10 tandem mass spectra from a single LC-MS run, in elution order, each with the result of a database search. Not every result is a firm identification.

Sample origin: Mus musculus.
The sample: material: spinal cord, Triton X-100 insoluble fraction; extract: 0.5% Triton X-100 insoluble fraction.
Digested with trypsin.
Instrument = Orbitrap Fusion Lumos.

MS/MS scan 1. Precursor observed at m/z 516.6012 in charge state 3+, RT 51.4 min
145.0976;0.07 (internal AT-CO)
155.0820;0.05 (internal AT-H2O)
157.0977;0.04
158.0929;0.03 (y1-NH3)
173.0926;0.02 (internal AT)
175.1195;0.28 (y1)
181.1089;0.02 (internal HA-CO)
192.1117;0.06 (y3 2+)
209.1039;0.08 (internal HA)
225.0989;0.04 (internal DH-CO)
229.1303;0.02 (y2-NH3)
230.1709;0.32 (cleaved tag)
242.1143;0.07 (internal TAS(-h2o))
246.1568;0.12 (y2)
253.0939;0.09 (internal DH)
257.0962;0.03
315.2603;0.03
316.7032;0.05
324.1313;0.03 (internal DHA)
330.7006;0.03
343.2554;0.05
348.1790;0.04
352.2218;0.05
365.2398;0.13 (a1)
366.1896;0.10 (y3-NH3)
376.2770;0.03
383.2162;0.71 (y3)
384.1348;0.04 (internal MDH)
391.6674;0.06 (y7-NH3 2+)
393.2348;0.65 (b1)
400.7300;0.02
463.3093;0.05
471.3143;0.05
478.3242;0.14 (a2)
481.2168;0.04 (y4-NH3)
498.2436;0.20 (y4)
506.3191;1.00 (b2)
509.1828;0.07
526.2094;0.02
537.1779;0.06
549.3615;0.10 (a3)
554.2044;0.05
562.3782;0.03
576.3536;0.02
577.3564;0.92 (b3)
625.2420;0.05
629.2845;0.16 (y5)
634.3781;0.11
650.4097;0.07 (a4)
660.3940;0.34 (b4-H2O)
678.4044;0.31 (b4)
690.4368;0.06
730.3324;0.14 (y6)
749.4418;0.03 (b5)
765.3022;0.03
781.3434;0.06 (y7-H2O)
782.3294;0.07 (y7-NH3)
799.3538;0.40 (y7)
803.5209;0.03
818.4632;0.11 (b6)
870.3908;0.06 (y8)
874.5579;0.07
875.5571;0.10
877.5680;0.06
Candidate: (tmt)-YLATAS(-h2o)TMDHAR
ID confidence: probable

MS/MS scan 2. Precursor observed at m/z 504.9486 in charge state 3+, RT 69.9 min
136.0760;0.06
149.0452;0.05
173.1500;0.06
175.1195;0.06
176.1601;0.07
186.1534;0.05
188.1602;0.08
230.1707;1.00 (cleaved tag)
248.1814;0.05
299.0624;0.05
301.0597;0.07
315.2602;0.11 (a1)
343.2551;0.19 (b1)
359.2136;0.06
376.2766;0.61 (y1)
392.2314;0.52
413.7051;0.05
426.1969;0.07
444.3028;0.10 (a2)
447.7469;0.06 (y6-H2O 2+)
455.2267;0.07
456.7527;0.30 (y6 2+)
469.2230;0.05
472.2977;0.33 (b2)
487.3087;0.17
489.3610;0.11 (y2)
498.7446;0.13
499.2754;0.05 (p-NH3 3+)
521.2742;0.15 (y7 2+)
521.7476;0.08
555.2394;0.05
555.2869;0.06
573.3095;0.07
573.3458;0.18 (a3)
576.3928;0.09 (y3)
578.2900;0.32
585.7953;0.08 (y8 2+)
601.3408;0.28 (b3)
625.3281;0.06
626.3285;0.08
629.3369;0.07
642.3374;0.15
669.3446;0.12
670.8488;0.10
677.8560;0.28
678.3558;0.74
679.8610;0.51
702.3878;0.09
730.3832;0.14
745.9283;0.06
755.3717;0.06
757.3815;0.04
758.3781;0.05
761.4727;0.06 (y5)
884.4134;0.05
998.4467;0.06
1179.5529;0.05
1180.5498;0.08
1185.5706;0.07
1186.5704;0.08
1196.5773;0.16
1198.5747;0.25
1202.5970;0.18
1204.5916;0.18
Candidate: (tmt)-LEEEGQSLK(tmt) with a sodium ion in place of a proton (+21.982 Da); the site is not settled
ID confidence: probable

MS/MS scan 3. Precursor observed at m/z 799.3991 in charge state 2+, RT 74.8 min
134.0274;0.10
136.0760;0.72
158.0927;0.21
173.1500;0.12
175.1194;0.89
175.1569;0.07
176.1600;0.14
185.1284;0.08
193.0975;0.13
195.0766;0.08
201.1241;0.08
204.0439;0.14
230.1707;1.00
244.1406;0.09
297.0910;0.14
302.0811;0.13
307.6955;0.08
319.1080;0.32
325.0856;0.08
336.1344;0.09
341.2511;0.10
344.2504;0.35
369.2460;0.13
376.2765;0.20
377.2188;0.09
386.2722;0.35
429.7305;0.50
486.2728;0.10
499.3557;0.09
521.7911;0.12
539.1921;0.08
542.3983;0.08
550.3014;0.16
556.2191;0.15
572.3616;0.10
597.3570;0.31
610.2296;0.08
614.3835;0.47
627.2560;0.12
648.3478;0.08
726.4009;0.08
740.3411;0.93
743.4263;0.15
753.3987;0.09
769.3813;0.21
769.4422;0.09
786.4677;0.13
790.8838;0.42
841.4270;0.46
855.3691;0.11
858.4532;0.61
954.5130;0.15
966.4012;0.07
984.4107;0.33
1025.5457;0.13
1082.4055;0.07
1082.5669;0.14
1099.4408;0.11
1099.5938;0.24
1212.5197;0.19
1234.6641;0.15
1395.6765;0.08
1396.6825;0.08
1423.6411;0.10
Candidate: no confident match

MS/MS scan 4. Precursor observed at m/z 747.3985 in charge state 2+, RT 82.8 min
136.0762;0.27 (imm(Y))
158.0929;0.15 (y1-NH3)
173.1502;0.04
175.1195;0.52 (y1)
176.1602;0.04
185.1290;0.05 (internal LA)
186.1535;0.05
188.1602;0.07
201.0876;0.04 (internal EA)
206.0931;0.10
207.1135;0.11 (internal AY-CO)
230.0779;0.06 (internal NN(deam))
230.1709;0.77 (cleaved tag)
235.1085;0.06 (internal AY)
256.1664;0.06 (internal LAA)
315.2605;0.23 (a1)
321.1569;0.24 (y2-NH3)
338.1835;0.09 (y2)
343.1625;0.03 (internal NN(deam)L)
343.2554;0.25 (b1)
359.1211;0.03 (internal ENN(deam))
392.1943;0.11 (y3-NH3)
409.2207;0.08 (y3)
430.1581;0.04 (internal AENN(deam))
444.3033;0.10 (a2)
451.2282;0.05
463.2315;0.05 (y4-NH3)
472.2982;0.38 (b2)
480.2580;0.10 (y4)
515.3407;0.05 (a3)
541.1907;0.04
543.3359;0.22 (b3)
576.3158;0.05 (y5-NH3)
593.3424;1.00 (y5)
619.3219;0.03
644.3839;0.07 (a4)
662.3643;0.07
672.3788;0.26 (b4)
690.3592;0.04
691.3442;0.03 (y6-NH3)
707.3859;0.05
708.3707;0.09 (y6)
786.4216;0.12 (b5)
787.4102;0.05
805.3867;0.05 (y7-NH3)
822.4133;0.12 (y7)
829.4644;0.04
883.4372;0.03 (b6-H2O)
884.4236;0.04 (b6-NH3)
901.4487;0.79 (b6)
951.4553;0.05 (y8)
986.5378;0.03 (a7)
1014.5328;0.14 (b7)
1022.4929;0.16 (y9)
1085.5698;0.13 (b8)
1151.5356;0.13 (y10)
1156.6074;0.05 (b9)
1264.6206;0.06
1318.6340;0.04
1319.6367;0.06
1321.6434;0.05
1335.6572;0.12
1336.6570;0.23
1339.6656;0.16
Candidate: (tmt)-LEAENN(deam)LAAYR
ID confidence: secure

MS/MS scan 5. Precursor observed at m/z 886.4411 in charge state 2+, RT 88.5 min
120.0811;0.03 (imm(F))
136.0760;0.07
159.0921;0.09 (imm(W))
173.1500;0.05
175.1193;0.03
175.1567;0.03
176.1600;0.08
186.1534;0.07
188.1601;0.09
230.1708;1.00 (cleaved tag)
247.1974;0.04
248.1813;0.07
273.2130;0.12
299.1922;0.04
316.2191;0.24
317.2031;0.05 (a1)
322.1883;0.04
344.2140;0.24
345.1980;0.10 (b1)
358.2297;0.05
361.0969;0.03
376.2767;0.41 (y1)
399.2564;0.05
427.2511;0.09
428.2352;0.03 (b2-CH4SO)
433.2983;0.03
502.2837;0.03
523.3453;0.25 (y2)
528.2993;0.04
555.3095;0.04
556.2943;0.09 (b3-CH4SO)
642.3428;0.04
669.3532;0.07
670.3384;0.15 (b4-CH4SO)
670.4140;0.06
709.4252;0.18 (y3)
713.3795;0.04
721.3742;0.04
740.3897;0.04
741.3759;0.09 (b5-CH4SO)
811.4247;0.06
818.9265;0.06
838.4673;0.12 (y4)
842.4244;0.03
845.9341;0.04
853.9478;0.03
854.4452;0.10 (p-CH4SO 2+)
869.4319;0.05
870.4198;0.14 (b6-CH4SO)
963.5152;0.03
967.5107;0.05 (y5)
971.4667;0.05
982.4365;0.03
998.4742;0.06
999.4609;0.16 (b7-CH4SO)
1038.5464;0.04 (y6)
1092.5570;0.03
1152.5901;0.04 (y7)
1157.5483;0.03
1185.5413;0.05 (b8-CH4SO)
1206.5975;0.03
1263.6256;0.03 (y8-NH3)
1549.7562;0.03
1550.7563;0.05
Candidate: (tmt)-N(deam)M(ox)QNAEEWFK(tmt)
ID confidence: uncertain
Alternatives: (tmt)-NM(ox)Q(deam)NAEEWFK(tmt) - outside chance

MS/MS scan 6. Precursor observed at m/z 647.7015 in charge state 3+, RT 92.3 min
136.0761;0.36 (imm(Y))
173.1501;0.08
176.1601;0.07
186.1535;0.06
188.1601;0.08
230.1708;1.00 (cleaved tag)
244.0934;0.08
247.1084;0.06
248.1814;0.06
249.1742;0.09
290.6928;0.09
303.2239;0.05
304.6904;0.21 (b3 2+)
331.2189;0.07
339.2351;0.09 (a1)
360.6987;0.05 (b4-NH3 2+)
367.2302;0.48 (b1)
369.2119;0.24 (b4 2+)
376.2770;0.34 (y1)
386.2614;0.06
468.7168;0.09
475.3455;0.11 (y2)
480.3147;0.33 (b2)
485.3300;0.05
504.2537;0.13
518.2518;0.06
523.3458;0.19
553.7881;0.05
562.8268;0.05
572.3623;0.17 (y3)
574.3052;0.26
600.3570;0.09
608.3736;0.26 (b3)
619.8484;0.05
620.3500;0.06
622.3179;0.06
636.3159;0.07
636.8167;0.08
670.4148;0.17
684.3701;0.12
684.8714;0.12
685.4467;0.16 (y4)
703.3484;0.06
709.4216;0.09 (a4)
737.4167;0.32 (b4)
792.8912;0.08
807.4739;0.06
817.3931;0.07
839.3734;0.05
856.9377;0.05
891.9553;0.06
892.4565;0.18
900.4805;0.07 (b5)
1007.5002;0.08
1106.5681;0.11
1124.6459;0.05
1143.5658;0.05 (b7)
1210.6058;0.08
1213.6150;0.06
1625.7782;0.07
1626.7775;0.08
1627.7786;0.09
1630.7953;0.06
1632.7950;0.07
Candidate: (tmt)-HLQEYQDLLN(-nh3)VK(tmt)
ID confidence: favoured

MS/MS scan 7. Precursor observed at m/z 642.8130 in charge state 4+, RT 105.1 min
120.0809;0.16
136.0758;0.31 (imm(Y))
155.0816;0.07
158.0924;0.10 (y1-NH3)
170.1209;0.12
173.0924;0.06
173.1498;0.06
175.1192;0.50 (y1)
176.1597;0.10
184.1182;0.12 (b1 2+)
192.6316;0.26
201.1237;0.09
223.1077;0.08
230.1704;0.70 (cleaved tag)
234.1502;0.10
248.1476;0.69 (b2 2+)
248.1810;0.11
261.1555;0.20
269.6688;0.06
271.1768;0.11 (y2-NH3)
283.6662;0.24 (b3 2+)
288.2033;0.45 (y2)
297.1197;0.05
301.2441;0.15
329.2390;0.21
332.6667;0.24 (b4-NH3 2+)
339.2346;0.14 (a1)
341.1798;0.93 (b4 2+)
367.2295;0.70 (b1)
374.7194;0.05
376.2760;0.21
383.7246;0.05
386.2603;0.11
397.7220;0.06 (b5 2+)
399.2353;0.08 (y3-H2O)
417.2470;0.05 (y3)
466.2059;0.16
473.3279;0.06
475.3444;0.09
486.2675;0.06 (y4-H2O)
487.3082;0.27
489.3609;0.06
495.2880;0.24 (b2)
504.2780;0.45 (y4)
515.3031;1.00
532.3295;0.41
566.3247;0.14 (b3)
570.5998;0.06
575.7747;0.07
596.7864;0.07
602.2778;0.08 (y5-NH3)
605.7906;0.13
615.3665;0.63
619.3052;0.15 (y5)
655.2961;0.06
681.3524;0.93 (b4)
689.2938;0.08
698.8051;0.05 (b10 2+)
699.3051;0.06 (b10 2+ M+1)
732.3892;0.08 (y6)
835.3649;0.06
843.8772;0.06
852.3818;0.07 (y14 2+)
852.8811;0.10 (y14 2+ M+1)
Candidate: (tmt)-HQADIASYQDAIQQLDSELR and a calcium ion in place of two protons (+37.947 Da), position not fixed by the fragments
ID confidence: probable

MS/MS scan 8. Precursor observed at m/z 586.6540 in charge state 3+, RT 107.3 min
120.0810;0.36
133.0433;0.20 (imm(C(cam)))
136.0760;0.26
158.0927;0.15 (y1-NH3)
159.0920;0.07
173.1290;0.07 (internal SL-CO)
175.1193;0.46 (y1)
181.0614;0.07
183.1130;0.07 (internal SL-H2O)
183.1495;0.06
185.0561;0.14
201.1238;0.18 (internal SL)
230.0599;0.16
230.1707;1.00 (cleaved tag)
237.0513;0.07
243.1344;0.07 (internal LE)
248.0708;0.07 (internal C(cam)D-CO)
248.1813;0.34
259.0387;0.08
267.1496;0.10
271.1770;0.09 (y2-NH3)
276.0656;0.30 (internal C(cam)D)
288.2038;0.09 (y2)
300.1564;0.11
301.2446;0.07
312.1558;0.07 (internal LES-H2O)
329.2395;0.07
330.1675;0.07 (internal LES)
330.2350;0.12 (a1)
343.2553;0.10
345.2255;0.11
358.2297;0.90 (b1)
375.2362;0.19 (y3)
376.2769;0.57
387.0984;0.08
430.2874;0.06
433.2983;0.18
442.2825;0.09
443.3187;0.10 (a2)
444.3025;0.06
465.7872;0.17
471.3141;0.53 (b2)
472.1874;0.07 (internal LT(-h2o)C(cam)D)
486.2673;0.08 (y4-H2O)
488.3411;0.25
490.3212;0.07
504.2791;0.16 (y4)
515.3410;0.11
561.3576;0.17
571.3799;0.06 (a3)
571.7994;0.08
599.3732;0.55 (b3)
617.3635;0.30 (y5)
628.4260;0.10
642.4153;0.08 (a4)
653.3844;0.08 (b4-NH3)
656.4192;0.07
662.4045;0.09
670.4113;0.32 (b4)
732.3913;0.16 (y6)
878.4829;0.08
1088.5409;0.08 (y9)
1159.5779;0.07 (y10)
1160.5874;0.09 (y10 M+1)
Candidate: (tmt)-QLQALT(-h2o)C(cam)DLESLR
ID confidence: probable

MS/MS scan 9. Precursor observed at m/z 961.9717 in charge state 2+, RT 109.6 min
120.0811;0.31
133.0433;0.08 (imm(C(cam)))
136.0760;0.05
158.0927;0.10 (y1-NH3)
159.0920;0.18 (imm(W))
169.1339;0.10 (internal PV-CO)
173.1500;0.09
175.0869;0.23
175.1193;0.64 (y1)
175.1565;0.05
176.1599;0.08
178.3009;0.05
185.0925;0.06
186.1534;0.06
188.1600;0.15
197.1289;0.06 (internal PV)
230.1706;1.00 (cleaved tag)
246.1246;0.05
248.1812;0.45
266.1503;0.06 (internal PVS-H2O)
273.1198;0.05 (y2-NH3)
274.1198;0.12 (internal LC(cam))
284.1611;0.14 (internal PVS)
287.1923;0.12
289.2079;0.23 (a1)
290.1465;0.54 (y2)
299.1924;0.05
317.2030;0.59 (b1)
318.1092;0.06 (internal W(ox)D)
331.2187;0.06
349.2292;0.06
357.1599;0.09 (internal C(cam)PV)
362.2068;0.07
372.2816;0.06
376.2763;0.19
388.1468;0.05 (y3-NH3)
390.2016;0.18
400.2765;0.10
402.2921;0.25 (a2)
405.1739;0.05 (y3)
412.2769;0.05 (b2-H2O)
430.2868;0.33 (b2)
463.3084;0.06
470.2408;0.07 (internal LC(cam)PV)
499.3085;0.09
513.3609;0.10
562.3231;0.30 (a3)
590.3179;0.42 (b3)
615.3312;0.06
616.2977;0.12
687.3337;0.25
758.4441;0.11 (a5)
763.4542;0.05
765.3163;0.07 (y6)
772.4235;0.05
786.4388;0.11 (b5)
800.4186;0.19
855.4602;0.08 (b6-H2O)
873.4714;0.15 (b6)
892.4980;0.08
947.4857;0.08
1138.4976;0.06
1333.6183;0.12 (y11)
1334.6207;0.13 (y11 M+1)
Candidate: (tmt)-SLC(cam)PVSWVSAW(ox)DDR
ID confidence: favoured

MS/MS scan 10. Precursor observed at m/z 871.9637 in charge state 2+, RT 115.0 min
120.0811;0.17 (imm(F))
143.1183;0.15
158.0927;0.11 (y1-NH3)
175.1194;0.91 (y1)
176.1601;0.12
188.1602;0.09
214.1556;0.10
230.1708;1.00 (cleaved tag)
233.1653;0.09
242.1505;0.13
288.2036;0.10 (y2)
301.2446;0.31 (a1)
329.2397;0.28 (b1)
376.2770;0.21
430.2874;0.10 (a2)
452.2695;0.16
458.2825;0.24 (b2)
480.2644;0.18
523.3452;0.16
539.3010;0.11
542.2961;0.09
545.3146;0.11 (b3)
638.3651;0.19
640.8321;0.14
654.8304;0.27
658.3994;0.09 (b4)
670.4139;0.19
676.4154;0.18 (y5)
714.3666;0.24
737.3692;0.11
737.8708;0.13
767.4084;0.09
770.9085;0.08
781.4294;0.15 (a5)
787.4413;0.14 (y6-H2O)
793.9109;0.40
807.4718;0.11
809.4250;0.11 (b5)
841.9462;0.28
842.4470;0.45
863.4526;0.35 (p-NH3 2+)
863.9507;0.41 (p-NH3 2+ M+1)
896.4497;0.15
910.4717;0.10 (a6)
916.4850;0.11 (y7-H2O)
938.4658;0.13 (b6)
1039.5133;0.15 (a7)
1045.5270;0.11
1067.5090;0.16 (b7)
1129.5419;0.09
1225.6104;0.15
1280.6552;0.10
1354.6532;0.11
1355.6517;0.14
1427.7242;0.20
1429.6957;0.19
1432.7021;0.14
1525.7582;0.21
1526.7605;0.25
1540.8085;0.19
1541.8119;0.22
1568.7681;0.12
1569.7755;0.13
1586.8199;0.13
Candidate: (tmt)-VESLEEEIQFLR and a sodium ion in place of a proton (+21.982 Da), position not fixed by the fragments
ID confidence: probable